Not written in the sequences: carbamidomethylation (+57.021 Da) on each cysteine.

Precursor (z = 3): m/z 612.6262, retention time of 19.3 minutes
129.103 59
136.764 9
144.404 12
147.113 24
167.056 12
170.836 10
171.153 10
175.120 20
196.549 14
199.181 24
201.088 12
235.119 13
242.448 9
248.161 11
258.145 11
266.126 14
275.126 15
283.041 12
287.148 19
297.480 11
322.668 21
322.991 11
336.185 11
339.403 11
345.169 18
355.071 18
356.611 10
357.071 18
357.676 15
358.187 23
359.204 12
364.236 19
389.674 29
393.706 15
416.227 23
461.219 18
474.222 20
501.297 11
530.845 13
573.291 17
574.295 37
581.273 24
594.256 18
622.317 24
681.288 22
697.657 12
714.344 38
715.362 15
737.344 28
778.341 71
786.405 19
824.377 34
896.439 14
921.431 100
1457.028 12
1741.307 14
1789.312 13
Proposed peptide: HQHAVAAAEPSDTSTSAR
Match confidence: near certain, 99%
Calculated mass: 1834.8558 Da
Intensity explained: 36%
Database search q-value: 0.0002
Source protein: C-Jun-amino-terminal kinase-interacting protein 4 (SPAG9, A0A671VZD7)
Position in protein: 178-195
Species: Sparus aurata
Annotation: 921.431 (y9); 824.377 (y8); 737.344 (y7); 622.317 (y6); 416.227 (y4-H2O); 358.187 (b7 2+); 322.668 (b6 2+); 175.120 (y1); 474.222 (b4); 786.405 (b8); 287.148 (b5 2+); 461.219 (y9 2+); 573.291 (b5); 393.706 (b8 2+); 715.362 (b7); 266.126 (b2)

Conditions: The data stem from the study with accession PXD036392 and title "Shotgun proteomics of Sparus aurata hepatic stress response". Taxonomy: Sparus aurata. The digest was prepared with trypsin. The instrument used was Q Exactive.